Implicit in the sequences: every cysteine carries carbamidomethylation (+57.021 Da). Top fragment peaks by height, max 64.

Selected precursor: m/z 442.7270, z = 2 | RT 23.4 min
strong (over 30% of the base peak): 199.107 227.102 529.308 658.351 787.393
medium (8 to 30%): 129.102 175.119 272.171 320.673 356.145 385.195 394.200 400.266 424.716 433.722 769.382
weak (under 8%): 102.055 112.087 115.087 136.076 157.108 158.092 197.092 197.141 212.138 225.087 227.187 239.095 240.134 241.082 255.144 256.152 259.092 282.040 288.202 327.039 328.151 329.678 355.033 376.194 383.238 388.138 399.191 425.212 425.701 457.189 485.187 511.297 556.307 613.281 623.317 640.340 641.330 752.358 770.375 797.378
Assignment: PEEEKPR
Estimated confidence: almost certain
Mods: none
Elemental formula: C37H61N11O14
Calculated mass: 883.4399 Da
Mass error: -0.6 ppm
Backbone bonds with an ion: 6 of 6
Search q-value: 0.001
Precursor neutral mass: 883.439 Da
Order not shown by the fragments: none
Assigned peaks: 102.055 imm. E, 112.087 imm. R-NH3, 157.108 y1-H2O, 158.092 y1-NH3, 175.119 y1, 199.107 a2, 227.102 b2, 241.082 internal-EE-H2O, 255.144 y2-NH3, 256.152 y4-H2O^2, 259.092 internal-EE, 272.171 y2, 320.673 y5-H2O^2, 328.151 a3, 329.678 y5^2, 356.145 b3, 383.238 y3-NH3, 385.195 y6-H2O^2, 394.200 y6^2, 400.266 y3, 433.722 parent-H2O^2, 457.189 a4, 485.187 b4, 511.297 y4-H2O, 529.308 y4, 613.281 b5, 640.340 y5-H2O, 641.330 y5-NH3, 658.351 y5, 769.382 y6-H2O, 787.393 y6

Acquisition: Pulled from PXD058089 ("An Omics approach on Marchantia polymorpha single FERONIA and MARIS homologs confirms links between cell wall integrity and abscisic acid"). Biological source: Marchantia polymorpha. Sample details: run type: fraction series; material: thallus with rhizoids; pooled conditions: Tak-1, Tak-2, Mpfer-1, Mpmri-1; extract: strong cation exchange fractionation; fraction: SCX fraction 7. Digestion enzyme: trypsin. Instrument: Q Exactive Plus; fragmentation: HCD.